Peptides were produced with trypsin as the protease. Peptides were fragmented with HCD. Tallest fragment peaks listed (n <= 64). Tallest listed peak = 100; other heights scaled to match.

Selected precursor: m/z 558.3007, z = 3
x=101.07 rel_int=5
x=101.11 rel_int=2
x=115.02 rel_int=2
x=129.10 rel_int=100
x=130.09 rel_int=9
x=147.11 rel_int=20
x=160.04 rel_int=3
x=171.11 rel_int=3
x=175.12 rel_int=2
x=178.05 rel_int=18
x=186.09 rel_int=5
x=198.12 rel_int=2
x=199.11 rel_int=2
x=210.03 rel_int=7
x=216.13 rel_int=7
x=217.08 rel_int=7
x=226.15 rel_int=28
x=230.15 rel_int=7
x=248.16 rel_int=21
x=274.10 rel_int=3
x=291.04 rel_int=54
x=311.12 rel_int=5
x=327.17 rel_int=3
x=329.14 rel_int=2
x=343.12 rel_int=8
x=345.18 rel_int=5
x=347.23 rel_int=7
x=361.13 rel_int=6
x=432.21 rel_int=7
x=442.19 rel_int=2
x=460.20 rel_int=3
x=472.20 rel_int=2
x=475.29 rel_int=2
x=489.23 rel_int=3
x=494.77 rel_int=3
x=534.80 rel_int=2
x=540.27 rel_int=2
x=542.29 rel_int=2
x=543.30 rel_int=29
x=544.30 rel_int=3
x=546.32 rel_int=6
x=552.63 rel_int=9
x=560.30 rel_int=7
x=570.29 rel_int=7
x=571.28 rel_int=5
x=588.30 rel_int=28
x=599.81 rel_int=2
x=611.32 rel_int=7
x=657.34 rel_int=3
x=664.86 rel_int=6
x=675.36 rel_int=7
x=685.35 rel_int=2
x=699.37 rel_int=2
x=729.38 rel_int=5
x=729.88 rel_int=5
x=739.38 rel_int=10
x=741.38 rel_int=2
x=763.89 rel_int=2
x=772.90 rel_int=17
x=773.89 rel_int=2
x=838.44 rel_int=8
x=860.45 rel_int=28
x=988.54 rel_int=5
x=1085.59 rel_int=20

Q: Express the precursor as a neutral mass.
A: 1671.880 Da, from (m/z − 1.00728) × 3.

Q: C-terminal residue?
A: Lysine, symbol K.

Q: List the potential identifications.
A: KSESGVPKGQEAQVTK [very strong, 99%]

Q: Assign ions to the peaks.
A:
129.10	y1-H2O
543.30	y10²⁺
860.45	y8
588.30	b6
226.15	PK internal
248.16	y2
1085.59	y10
147.11	y1
772.90	y15²⁺
130.09	y1-NH3
552.63	precursor-NH3³⁺
560.30	a6
217.08	SE internal
432.21	b4
347.23	y3
675.36	y6
216.13	b2
611.32	PKGQEA internal
230.15	y2-H2O
570.29	b6-H2O
664.86	y13²⁺
546.32	y5
361.13	SESG internal
729.88	y14²⁺ isotope
345.18	b3
571.28	b6-NH3
101.07	imm Q
988.54	y9
729.38	y14²⁺
186.09	GQ internal
274.10	ESG internal
489.23	b5
327.17	b3-H2O
494.77	y9²⁺
540.27	PKGQE internal
199.11	b2-NH3
329.14	QEA internal
475.29	y4
763.89	b15²⁺
685.35	b7
198.12	b2-H2O
472.20	b5-NH3
101.11	a1
599.81	b12²⁺

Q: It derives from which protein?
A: Testis-expressed basic protein 1 (TSBP1, Q5SRN2), residues 340 to 355.